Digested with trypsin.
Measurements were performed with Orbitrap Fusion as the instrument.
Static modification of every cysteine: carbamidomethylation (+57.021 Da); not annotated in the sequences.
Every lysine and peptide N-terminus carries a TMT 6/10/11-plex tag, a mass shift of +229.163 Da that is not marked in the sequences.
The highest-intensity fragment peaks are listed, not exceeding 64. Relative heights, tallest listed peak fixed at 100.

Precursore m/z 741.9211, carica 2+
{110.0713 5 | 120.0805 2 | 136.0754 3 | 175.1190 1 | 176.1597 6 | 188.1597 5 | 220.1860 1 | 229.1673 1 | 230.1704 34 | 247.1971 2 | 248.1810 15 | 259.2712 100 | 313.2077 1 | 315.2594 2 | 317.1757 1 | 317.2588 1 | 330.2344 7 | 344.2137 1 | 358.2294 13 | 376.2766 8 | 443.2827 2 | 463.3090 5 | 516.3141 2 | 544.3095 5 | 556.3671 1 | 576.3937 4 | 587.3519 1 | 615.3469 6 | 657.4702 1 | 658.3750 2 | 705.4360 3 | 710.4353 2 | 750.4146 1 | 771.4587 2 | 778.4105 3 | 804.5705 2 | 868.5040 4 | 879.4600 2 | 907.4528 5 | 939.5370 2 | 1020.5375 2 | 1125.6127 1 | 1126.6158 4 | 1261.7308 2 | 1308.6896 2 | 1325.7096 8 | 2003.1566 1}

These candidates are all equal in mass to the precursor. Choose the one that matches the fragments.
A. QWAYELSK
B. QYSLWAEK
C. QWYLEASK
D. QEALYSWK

A, QWAYELSK. Per candidate, the matched b and y ions number 13 for A, 3 for B, 7 for C and 3 for D.

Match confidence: 99%
Interpreted peaks: imm(Y) = 136.08 | tag ion = 230.17 | a1 = 330.23 | y4-18(2+) = 344.21 | b1 = 358.23 | y1 = 376.28 | y2 = 463.31 | a2 = 516.31 | b2 = 544.31 | y3 = 576.39 | a3 = 587.35 | b3 = 615.35 | y4 = 705.44 | a4 = 750.41 | b4 = 778.41 | y5 = 868.50 | a5 = 879.46 | b5 = 907.45 | y6 = 939.54 | b6 = 1020.54 | y7 = 1125.61